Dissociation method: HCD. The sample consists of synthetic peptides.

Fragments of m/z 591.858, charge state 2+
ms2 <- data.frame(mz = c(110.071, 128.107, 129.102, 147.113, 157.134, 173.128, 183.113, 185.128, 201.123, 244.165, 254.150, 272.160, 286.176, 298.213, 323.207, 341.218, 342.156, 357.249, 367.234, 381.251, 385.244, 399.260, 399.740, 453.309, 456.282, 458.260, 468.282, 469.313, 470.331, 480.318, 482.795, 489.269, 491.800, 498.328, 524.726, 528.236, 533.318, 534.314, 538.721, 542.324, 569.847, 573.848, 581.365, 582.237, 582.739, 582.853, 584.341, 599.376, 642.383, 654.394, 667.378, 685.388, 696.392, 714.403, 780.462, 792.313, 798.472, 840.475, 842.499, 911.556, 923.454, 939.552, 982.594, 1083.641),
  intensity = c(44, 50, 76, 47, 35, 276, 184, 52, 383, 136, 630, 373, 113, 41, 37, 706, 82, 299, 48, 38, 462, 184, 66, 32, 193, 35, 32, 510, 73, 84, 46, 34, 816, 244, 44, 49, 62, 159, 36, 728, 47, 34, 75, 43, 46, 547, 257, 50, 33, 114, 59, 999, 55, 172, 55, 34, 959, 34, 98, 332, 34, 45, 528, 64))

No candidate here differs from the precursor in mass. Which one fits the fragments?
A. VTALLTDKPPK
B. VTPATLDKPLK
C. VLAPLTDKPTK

VTALLTDKPPK, labeled A. Matched b and y ions by option: 22 for A, 7 for B and 5 for C.

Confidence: 99%
Ion assignments: 129.102 [y(1)-H2O] | 147.113 [y(1)] | 157.134 [int. AL-CO] | 173.128 [a(2)] | 183.113 [b(2)-H2O] | 185.128 [int. AL] | 201.123 [b(2)] | 244.165 [y(2)] | 254.150 [b(3)-H2O] | 272.160 [b(3)] | 286.176 [int. TAL] | 298.213 [int. ALL] | 323.207 [y(3)-H2O] | 341.218 [y(3)] | 357.249 [a(4)] | 367.234 [b(4)-H2O] | 385.244 [b(4)] | 399.260 [int. TALL] | 399.740 [y(7)²⁺] | 456.282 [y(8)²⁺] | 458.260 [int. LTDK] | 469.313 [y(4)] | 470.331 [a(5)] | 480.318 [b(5)-H2O] | 482.795 [y(9)-H2O²⁺] | 491.800 [y(9)²⁺] | 498.328 [b(5)] | 533.318 [y(10)-H2O²⁺] | 542.324 [y(10)²⁺] | 581.365 [b(6)-H2O] | 582.853 [parent-H2O²⁺] | 584.341 [y(5)] | 599.376 [b(6)] | 667.378 [y(6)-H2O] | 685.388 [y(6)] | 696.392 [b(7)-H2O] | 714.403 [b(7)] | 780.462 [y(7)-H2O] | 798.472 [y(7)] | 842.499 [b(8)] | 911.556 [y(8)] | 939.552 [b(9)] | 982.594 [y(9)] | 1083.641 [y(10)]